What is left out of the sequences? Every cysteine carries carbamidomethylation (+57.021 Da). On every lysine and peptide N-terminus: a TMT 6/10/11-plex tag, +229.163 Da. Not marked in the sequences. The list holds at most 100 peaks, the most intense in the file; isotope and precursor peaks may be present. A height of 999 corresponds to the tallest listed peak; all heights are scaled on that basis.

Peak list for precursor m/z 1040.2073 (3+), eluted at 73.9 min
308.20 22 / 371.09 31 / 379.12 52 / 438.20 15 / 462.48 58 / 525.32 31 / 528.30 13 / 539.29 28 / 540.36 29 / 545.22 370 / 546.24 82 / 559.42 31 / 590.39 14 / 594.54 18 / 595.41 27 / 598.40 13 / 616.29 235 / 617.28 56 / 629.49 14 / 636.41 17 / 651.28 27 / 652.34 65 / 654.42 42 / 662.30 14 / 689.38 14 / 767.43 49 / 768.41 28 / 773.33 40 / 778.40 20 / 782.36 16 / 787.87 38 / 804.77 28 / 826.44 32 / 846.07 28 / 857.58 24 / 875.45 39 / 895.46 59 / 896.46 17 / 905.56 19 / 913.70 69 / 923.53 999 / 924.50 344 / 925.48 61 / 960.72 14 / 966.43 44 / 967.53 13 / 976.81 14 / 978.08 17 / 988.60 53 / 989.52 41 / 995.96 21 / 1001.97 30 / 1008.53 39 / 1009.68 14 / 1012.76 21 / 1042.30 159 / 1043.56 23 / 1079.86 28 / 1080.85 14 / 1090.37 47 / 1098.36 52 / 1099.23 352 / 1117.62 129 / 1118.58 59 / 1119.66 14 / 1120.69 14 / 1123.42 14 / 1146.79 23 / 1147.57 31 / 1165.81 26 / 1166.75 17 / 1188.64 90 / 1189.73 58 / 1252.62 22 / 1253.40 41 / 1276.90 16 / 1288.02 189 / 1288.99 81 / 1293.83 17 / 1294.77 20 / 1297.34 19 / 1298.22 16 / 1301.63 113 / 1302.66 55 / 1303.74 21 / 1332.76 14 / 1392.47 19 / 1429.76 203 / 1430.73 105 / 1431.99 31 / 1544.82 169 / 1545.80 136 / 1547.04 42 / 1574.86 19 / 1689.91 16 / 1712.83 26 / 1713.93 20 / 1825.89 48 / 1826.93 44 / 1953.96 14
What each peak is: 545.22 -> y5, 616.29 -> y6 +A, 826.44 -> y8 +PL, 923.53 -> y9 +P, 1574.86 -> y15, 787.87 -> y15^2, 1689.91 -> y16 +D, 875.45 -> b5, 988.60 -> b6 +L, 1117.62 -> b7 +E, 1188.64 -> b8 +A, 1301.63 -> b9 +L, 1429.76 -> b10 +Q, 1544.82 -> b11 +D, 1712.83 -> b13 +PA, 1825.89 -> b14 +L, 913.70 -> b14^2, 1042.30 -> b16^2 +QE, 1288.02 -> b21^2, 546.24 -> y5+i, 617.28 -> y6+i, 924.50 -> y9+i, 989.52 -> b6+i, 1118.58 -> b7+i, 1189.73 -> b8+i, 1302.66 -> b9+i, 1430.73 -> b10+i, 1545.80 -> b11+i, 1713.93 -> b13+i, 1826.93 -> b14+i
Candidate: VCEWALEALQDPALQELPPLAPGESR
Confidence: 99%
Formula: C136[13C]4H221N34[15N]O43S
Error: -0.2 ppm
Backbone bonds with an ion: 14 of 25
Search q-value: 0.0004
Measured neutral mass: 3117.600 Da
Residues whose order the peaks leave open: V1-A5, P12-A13, Q15-E16, P19-L20, P22-R26

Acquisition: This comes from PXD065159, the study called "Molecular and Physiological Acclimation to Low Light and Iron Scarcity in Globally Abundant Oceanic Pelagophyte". The sample was sourced from Pelagomonas calceolata. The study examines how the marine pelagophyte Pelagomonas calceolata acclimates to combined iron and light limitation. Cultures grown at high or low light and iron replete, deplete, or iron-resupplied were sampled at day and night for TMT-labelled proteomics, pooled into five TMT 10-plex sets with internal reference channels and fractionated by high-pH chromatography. Sample details: strain: CCMP1756; material: cells; medium: Aquil synthetic seawater; mixed conditions: iron replete, deplete and resupply at high and low light, day and night, plus pooled reference; fraction: 9. Digested with trypsin. Instrument = LTQ Orbitrap Velos; fragmentation = CID. Fragment tolerance: 0.5 m/z.